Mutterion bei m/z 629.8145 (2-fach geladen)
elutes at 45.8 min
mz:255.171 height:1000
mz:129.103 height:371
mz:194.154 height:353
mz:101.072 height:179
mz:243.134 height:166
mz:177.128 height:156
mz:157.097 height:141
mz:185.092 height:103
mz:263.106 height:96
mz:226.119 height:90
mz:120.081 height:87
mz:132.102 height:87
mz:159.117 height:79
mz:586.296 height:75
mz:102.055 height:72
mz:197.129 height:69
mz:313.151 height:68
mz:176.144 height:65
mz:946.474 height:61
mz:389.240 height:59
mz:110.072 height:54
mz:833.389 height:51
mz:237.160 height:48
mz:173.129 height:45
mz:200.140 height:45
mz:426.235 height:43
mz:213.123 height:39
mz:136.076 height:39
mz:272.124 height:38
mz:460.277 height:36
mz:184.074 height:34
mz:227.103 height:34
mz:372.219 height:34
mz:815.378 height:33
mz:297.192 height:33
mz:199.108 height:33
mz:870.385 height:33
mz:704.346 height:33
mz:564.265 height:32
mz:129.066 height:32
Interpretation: SPQLEDEAKEL [99%]
Modifications: none | Elemental formula: C53H87N13O22 | Theoretical neutral mass: 1257.6089 Da | Precursor mass error: +4.4 ppm | Taxon: Mus musculus | Order taken from the database: D6-E7, K9-E10
Explained peaks:
101.072	Q immonium
243.134	y2-H2O
157.097	a2
185.092	b2
132.102	y1
586.296	y10²⁺
102.055	E immonium
313.151	b3
946.474	y8
389.240	y3
833.389	y7
426.235	b4
460.277	y4
815.378	y7-H2O
870.385	b8
704.346	y6
564.265	b10²⁺

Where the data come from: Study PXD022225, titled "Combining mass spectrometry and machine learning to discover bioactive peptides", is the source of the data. The material is from Mus musculus. Experimental condition: material: brain; strain: C57BL/KS; genotype: Lepr db/+; health: lean control; time: age 15 weeks. There was no protease digestion in this experiment. Fragment ions were generated by HCD.